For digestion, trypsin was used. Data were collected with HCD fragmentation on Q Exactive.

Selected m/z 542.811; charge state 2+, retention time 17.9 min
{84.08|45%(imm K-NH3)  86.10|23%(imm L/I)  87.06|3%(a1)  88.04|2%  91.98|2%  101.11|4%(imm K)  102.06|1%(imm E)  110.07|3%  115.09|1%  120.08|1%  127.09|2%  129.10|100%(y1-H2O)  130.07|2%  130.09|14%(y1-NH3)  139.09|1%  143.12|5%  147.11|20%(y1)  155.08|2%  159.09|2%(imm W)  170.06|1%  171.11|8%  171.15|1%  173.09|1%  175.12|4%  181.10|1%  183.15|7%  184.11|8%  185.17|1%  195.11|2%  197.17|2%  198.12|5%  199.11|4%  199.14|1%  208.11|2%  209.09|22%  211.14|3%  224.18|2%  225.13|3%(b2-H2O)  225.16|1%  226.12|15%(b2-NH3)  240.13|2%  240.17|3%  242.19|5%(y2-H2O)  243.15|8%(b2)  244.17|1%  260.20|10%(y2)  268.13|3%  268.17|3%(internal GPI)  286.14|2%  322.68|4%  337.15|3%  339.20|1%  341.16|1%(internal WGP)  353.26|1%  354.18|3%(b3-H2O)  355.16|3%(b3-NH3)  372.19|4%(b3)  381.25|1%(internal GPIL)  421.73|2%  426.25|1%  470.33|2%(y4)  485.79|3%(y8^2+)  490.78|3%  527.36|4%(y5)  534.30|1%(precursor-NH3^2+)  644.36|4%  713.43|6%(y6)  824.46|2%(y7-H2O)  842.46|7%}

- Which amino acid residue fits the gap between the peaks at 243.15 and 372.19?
  The match is glutamate (E): gap 129.04, residue mass 129.04.

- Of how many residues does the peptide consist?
  Peptide length = 9 residues.

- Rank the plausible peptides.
  NKEWGPILK (high, 99%)

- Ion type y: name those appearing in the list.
  y1, y2, y4, y5, y6 and y8.

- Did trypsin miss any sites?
  Missed after K2; count 1.

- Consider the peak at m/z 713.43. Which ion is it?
  The ion observed at m/z 713.43 is y6. It represents the last 6 residues (WGPILK), charge 1+.